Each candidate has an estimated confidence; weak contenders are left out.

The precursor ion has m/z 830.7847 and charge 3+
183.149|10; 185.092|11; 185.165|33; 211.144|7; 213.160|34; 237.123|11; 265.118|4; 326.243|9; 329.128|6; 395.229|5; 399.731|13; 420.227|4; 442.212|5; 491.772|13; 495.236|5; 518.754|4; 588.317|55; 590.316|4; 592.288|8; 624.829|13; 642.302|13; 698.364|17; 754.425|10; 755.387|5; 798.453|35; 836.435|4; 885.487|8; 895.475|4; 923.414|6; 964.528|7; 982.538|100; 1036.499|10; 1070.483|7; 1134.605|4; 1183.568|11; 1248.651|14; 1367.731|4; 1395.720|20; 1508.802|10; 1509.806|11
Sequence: VIIYQHPPWNFIPSPLPAC[Carbamidomethyl]IK - firm
Elemental formula: C121H180N28O27S
Theoretical neutral mass: 2489.3293 Da
Error: +1.2 ppm
Explained intensity: 87%
Bond coverage: 12 of 20
Taxon: Porites lobata
Precursor neutral mass: 2489.332 Da
Peak annotations:
420.227: y3 +C[Carbamidomethyl]IK
588.317: y5 +PA
798.453: y7 +PL
399.731: y7(2+)
885.487: y8 +S
982.538: y9 +P
491.772: y9(2+)
213.160: b2 +VI
326.243: b3 +I
754.425: b6 +YQH
1134.605: b9 +PPW
1248.651: b10 +N
624.829: b10(2+)
1395.720: b11 +F
698.364: b11(2+)
1508.802: b12 +I
895.475: b15(2+) +PSP
964.528: y9-18
185.165: a2
1367.731: a11
183.149: internal IP-28
185.092: internal PS
211.144: internal IP
329.128: internal PAC[Carbamidomethyl]
395.229: internal IPSP
442.212: internal LPAC[Carbamidomethyl]
495.236: internal PPWN
642.302: internal PPWNF
755.387: internal PPWNFI
1509.806: b12 M+1

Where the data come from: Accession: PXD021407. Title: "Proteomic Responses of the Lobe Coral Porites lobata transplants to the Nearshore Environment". The biological material was derived from Porites lobata. Protein cleavage by trypsin. Instrument used: Q Exactive. Fragmentation used: HCD.